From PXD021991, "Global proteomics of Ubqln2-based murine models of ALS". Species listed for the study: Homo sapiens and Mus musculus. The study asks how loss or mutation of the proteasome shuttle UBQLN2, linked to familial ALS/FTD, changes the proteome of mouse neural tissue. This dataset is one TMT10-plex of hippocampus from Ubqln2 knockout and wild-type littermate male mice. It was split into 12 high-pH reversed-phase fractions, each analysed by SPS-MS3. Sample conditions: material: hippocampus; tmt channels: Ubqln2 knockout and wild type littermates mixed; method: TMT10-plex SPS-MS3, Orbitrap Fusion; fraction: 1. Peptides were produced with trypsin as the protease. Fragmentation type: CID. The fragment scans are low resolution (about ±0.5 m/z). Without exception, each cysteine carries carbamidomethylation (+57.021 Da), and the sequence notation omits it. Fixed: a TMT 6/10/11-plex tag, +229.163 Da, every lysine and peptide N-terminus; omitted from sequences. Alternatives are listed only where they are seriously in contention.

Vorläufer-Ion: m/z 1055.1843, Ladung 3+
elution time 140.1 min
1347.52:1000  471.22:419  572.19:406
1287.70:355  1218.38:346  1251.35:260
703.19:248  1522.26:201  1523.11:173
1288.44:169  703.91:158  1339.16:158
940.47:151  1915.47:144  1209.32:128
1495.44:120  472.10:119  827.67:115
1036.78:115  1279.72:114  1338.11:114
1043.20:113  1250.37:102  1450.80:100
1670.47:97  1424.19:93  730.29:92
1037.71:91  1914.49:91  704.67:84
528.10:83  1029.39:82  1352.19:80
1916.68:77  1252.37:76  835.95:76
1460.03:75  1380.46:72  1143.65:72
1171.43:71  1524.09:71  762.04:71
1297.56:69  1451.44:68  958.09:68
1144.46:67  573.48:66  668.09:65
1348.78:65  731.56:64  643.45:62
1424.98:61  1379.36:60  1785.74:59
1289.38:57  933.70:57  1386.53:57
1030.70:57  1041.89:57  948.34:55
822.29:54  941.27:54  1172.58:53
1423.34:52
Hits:
* SESDSAGTTWTAVFDEPVNPLSATPGAAR | 90%
PTMs: only the fixed ones | Formula: C134[13C]4H212N35[15N]O49 | Share of listed intensity explained: 44% | Bond coverage: 8 of 28 | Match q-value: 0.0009 | Residues the ladder does not order: S1-W10, T11-V18, P20-L21, P25-A28
Interpreted peaks:
1347.52:1000[b24^2+]  471.22:419[y5]  572.19:406[y6]
1287.70:355[b23-H2O^2+]  1218.38:346[unassigned]  1251.35:260[b10]
703.19:248[unassigned]  1522.26:201[unassigned]  1523.11:173[unassigned]
1288.44:169[unassigned]  703.91:158[unassigned]  1339.16:158[unassigned]
940.47:151[y10]  1915.47:144[unassigned]  1209.32:128[unassigned]
1495.44:120[b28^2+]  472.10:119[y5 M+1]  827.67:115[unassigned]
1036.78:115[unassigned]  1279.72:114[unassigned]  1338.11:114[b24-H2O^2+]
1043.20:113[unassigned]  1250.37:102[y13 or y25-NH3^2+]  1450.80:100[b27-H2O^2+]
1670.47:97[unassigned]  1424.19:93[y28^2+ or b26^2+]  730.29:92[y8]
1037.71:91[unassigned]  1914.49:91[unassigned]  704.67:84[unassigned]
528.10:83[y11^2+]  1029.39:82[unassigned]  1352.19:80[unassigned]
1916.68:77[unassigned]  1252.37:76[b10 M+1]  835.95:76[unassigned]
1460.03:75[unassigned]  1380.46:72[unassigned]  1143.65:72[unassigned]
1171.43:71[unassigned]  1524.09:71[unassigned]  762.04:71[unassigned]
1297.56:69[unassigned]  1451.44:68[unassigned]  958.09:68[unassigned]
1144.46:67[unassigned]  573.48:66[unassigned]  668.09:65[unassigned]
1348.78:65[unassigned]  731.56:64[unassigned]  643.45:62[y7]
1424.98:61[unassigned]  1379.36:60[unassigned]  1785.74:59[unassigned]
1289.38:57[unassigned]  933.70:57[unassigned]  1386.53:57[b25-H2O^2+]
1030.70:57[unassigned]  1041.89:57[unassigned]  948.34:55[unassigned]
822.29:54[unassigned]  941.27:54[unassigned]  1172.58:53[unassigned]
1423.34:52[unassigned]